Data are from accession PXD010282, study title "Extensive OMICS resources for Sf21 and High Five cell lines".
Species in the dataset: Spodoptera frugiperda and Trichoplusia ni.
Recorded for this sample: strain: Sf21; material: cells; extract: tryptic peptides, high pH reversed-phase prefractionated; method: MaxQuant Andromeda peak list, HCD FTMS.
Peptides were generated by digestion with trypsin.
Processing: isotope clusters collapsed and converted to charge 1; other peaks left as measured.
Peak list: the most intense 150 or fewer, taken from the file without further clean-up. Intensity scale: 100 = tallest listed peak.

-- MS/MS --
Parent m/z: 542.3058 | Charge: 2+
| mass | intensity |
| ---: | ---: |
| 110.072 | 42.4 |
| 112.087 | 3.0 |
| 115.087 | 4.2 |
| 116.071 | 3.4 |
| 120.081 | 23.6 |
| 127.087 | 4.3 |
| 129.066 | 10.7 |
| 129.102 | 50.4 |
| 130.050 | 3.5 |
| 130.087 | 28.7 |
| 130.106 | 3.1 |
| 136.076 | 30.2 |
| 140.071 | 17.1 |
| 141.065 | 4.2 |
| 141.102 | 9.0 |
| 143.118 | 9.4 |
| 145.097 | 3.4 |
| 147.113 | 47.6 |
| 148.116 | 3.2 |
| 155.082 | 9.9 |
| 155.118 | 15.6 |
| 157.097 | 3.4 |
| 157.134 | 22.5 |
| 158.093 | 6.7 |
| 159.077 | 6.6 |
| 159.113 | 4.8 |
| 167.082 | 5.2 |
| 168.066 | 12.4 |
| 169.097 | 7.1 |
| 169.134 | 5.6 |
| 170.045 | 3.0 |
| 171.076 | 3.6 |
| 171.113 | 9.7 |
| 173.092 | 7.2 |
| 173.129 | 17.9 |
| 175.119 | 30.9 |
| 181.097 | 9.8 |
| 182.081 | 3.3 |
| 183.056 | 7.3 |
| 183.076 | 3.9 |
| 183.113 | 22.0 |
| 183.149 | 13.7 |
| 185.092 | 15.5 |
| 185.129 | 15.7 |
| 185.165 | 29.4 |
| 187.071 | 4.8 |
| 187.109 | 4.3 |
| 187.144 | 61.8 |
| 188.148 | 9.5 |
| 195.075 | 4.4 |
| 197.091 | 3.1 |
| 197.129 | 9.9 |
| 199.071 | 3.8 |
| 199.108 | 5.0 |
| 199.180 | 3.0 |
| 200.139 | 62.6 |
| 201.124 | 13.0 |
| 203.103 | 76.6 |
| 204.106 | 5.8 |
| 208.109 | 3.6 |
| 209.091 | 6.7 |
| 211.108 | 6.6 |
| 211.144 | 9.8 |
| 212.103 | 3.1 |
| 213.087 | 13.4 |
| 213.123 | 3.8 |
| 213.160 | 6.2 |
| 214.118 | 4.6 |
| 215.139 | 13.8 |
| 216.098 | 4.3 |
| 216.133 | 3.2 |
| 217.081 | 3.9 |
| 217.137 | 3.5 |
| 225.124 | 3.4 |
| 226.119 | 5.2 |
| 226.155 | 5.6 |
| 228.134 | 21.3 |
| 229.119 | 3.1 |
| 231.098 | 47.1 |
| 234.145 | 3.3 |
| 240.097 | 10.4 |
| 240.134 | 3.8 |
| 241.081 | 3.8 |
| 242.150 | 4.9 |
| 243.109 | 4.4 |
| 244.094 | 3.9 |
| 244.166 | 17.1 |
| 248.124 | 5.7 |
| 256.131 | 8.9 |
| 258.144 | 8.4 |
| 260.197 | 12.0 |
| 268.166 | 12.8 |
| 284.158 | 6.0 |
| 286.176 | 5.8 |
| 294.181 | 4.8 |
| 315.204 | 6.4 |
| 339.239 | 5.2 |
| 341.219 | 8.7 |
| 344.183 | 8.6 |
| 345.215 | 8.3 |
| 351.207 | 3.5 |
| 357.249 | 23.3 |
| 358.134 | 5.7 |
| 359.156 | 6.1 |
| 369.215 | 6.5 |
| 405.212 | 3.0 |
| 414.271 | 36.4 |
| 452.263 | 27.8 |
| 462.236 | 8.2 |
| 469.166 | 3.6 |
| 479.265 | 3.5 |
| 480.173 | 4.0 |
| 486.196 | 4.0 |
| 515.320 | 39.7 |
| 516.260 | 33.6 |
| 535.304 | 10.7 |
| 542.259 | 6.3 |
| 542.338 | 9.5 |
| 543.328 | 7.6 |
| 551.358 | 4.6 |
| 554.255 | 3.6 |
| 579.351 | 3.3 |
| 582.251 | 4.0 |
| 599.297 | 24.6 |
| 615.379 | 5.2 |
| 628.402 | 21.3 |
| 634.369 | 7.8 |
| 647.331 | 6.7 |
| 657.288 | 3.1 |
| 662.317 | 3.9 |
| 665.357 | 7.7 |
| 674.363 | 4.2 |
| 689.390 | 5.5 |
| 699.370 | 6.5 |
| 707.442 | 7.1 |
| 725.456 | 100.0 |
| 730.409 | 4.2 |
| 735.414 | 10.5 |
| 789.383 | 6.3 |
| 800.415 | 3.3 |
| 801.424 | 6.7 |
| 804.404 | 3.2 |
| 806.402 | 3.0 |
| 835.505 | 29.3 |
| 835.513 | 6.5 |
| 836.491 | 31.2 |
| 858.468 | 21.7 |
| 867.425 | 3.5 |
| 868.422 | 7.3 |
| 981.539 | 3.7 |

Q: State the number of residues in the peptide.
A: Length: 10 residues.

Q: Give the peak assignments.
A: 147.113 -> y1 +K; 260.197 -> y2 +L; 357.249 -> y3 +P; 414.271 -> y4 +G; 515.320 -> y5 +T; 628.402 -> y6 +L; 725.456 -> y7 +P; 231.098 -> b2 +TE; 359.156 -> b3 +Q; 129.102 -> y1-H2O; 130.087 -> y1-NH3; 339.239 -> y3-H2O; 707.442 -> y7-H2O; 835.505 -> y8-H2O; 836.491 -> y8-NH3; 213.087 -> b2-H2O; 806.402 -> b8-H2O; 203.103 -> a2; 256.131 -> TGP internal; 268.166 -> GPL internal; 369.215 -> PLTG internal; 579.351 -> PLTGPL internal; 130.106 -> y1-H2O 13C; 148.116 -> y1 13C; 204.106 -> a2 13C

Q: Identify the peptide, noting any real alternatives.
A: TEQPLTGPLK
Estimated confidence: high, 99%

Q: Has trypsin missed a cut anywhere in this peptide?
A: No, none.